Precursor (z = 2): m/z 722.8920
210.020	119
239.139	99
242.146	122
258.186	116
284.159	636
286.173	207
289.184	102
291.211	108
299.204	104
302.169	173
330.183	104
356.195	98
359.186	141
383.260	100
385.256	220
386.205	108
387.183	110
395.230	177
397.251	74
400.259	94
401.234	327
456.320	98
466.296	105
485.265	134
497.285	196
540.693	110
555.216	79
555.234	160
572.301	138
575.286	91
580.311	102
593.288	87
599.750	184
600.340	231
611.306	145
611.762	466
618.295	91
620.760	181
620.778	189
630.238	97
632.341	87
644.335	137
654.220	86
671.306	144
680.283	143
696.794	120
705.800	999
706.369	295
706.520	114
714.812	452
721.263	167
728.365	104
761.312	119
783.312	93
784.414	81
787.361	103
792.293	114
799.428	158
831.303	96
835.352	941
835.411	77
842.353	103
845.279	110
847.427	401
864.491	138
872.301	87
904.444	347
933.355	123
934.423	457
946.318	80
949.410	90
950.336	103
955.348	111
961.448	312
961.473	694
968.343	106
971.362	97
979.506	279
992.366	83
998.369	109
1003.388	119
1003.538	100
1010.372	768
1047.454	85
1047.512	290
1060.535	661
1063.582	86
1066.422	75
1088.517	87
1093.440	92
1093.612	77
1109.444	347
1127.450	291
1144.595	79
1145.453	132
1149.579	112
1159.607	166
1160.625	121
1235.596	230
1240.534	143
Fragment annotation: y5+ 632.341, y7+ +TN 847.427, y8+ +G 904.444, y9+ +G 961.473, y10+ +V 1060.535, y11+ +V 1159.607, y11++ 580.311, b3+ +TAI 286.173, y6-H2O+ 728.365, b5-H2O+ 466.296, a3+ 258.186
Peptide call: TAIVVGGTNISEQR
Estimated probability: 90%
Modifications: none; Calculated mass: 1443.7682 Da; Error: +0.9 ppm; Bonds covered: 6 of 13; Observed mass: 1443.769 Da; Order not shown by the fragments: T1-I3, T8-N9, I10-R14

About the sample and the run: The origin of the sample is Nicotiana benthamiana. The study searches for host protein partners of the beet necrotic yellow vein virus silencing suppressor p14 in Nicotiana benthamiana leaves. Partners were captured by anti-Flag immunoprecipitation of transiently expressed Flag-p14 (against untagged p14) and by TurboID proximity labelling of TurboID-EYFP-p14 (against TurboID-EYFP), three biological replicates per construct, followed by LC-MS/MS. Sample details: material: leaf; treatment: TurboID-EYFP-p14 (bait); extract: streptavidin enrichment of biotinylated proteins; dose: 200 µM biotin; time: 40 h post-infiltration plus 6 h biotin; method: timsTOF Pro 2, DDA. The enzyme used for digestion was trypsin.